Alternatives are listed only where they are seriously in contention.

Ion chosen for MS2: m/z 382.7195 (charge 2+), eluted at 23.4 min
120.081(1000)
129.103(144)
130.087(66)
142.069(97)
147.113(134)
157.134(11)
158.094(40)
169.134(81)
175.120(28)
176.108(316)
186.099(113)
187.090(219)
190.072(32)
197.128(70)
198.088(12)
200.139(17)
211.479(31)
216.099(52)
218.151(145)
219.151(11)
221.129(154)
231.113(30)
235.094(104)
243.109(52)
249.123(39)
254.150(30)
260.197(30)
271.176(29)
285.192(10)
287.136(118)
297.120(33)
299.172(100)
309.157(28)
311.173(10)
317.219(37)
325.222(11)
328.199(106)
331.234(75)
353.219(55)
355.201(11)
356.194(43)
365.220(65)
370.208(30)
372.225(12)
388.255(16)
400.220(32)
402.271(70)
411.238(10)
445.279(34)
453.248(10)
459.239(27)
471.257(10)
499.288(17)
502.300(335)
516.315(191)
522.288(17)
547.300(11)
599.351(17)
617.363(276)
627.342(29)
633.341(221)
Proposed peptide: FTNALAK (confidence 99%)
PTMs: none; Molecular formula: C35H57N9O10; Precursor mass error: +2.1 ppm; Bonds covered: 6 of 6
Ion assignments: 120.08 (imm(F)); 129.10 (y1-H2O); 130.09 (y1-NH3); 147.11 (y1); 198.09 (TN-H2O internal); 200.14 (y2-H2O); 216.10 (TN internal); 218.15 (y2); 221.13 (a2); 231.11 (b2-H2O); 249.12 (b2); 287.14 (TNA internal); 299.17 (NAL internal); 331.23 (y3); 370.21 (NALA internal); 400.22 (TNAL internal); 402.27 (y4); 499.29 (y5-NH3); 516.32 (y5); 599.35 (y6-H2O); 617.36 (y6)

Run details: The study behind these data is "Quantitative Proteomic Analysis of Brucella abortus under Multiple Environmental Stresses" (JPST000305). This sample is of Brucella abortus origin. The sample: strain: 104-M; material: cells. The proteins had been digested by trypsin. MS used: Q Exactive.